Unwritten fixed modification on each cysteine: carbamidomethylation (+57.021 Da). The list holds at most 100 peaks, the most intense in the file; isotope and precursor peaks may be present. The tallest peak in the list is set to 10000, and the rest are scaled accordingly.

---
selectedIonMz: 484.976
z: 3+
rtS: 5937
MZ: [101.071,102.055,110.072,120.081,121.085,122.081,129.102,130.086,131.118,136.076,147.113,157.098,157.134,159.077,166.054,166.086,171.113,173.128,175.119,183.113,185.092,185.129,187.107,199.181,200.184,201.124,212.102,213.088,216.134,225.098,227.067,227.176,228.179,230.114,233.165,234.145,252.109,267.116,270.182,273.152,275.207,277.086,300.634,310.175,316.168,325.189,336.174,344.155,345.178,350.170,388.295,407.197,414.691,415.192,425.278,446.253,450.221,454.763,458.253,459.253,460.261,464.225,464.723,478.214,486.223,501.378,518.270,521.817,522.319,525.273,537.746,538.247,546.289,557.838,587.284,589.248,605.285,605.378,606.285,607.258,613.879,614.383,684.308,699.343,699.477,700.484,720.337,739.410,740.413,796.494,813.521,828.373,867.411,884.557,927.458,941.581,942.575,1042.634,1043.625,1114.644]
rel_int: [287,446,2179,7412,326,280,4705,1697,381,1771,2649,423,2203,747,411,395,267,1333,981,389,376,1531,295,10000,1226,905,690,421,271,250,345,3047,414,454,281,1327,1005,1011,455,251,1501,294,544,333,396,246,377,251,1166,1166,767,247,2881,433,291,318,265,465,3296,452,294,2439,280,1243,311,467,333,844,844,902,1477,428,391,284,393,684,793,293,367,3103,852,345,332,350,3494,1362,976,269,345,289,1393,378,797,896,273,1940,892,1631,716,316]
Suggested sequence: IILATGANPTLIKK (very strong)
Share of listed intensity explained: 41% | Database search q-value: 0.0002 | Observed mass: 1451.906 Da
Peak annotations:
m/z 129.10: y1-H2O
m/z 130.09: y1-NH3
m/z 147.11: y1
m/z 199.18: a2
m/z 200.18: a2 isotope
m/z 212.10: internal ATG-H2O
m/z 227.18: b2
m/z 228.18: b2 isotope
m/z 230.11: internal ATG
m/z 275.21: y2
m/z 344.16: internal TGAN
m/z 388.30: y3
m/z 425.28: internal PTLI
m/z 501.38: y4
m/z 521.82: y10²⁺
m/z 522.32: y10²⁺ isotope
m/z 613.88: y12²⁺
m/z 614.38: y12²⁺ isotope
m/z 699.48: y6
m/z 700.48: y6 isotope
m/z 796.49: y7-NH3
m/z 813.52: y7
m/z 884.56: y8
m/z 941.58: y9
m/z 1042.63: y10
Probable second peptide in the scan: HNPHNVEVM(ox)FLEDESK (4+), giving y2 234.15, b2 252.11, y4 478.21, b4 486.22, y5 607.26, b7 828.37, y7 867.41

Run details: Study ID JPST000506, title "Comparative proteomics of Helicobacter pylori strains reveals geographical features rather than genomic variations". Recorded for this sample: organism: Helicobacter pylori. Protein digestion was performed with trypsin.